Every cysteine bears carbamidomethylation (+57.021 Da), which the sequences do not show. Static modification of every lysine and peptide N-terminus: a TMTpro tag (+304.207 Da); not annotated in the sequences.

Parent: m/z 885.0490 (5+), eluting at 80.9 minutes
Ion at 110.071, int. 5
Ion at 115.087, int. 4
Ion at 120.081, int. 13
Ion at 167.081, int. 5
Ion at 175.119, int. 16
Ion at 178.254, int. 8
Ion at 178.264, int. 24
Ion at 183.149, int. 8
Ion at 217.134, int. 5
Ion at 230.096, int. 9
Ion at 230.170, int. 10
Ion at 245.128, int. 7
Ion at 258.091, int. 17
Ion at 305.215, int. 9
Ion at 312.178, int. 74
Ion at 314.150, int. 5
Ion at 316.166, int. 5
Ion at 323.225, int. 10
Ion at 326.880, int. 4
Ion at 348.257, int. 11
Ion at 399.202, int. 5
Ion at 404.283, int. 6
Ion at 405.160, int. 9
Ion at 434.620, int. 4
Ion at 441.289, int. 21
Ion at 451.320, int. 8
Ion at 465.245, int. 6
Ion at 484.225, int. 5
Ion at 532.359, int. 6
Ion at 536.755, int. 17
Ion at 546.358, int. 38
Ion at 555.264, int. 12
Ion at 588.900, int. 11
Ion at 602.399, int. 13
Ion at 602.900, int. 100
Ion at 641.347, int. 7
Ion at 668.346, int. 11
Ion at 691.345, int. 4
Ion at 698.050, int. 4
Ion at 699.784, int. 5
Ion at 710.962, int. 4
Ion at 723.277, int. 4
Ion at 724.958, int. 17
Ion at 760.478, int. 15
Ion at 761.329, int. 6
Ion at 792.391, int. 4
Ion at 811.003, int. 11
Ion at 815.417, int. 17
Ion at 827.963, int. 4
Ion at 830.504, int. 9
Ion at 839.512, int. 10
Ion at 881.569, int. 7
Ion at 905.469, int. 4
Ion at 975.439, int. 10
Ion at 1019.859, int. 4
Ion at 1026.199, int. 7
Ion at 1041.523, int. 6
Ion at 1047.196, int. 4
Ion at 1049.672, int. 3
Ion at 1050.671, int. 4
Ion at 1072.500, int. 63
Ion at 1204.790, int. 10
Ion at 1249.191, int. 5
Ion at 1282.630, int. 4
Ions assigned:
110.07 → imm H
120.08 → imm F
175.12 → y_1
217.13 → int. PF-CO
230.10 → int. PC-CO
245.13 → int. PF
258.09 → int. PC
305.22 → cleaved tag
312.18 → y_2
316.17 → int. PFA
405.16 → int. PCF
441.29 → b_3++
484.23 → y_4
536.76 → y_9++
546.36 → b_5++
555.26 → y_5
602.90 → b_6++
668.35 → y_6
724.96 → b_8++
760.48 → b_9++
811.00 → b_10++
815.42 → y_7
830.50 → b_11-H2O++
839.51 → b_11++
881.57 → b_3
975.44 → y_8
1047.20 → b_23+++
1072.50 → y_9
1204.79 → b_6
1282.63 → y_11
Candidate: SGKPLLPFATGPPTECM(ox)RDENESPIPCFLAGDHR 90%
Chemical formula: C180[13C]14H304N48[15N]4O59S3
Monoisotopic mass: 4420.1899 Da
Error: +4.2 ppm
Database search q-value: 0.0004
From protein: Peroxidasin homolog (Pxdn, Q3UQ28)
Position in protein: 941-974
Precursor neutral mass: 4420.209 Da
Residues the ladder does not order: S1-K3, P4-L5, P7-F8, P12-S23, P24-I25, G31-D32

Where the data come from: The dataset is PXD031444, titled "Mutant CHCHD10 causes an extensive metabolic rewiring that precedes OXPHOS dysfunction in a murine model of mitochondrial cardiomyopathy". The specimen is from Mus musculus. The digesting enzyme was trypsin. Instrument: Orbitrap Fusion Lumos (fragmentation by HCD).